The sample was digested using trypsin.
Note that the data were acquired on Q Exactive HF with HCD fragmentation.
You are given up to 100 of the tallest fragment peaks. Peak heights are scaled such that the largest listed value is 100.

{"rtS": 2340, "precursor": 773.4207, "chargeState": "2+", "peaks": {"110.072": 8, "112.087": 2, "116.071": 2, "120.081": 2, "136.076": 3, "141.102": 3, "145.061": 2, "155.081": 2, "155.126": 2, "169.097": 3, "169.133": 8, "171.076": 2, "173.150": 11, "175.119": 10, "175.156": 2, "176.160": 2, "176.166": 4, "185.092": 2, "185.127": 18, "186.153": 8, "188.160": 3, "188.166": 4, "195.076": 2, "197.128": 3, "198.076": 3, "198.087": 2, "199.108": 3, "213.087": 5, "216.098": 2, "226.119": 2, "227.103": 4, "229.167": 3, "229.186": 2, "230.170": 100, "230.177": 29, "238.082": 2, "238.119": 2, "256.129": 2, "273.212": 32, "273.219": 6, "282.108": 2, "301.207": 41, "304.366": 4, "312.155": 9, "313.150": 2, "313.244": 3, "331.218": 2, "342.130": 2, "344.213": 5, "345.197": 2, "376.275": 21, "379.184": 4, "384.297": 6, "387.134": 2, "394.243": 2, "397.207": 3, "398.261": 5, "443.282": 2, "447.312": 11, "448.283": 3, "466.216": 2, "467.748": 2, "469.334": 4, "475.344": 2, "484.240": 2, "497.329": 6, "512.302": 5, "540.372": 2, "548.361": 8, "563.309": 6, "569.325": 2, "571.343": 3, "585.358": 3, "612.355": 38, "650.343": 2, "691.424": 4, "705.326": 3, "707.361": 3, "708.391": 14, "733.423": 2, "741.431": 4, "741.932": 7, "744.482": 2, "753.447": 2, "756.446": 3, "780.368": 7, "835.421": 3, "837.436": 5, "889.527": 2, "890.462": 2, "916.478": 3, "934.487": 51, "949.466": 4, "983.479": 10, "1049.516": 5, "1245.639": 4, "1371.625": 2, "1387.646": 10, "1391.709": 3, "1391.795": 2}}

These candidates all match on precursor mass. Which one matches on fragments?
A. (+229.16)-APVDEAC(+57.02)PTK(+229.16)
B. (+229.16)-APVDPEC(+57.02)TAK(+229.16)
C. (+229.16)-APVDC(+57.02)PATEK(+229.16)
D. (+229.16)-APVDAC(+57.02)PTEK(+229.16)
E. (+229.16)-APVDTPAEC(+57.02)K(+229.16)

Chosen: B ((+229.16)-APVDPEC(+57.02)TAK(+229.16)).

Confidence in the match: 0.99
Fragment annotation: 230.17 cleaved tag; 934.49 y6; 301.21 b1; 612.36 b4; 273.21 a1; 376.28 y1; 708.39 y4; 447.31 y2; 312.16 internal PVD; 548.36 y3; 497.33 b3; 1049.52 y7; 837.44 y5; 398.26 b2; 469.33 a3; 1245.64 y9; 916.48 y6-H2O; 387.13 internal PEC(+57.02); 467.75 y6++; 342.13 internal DPE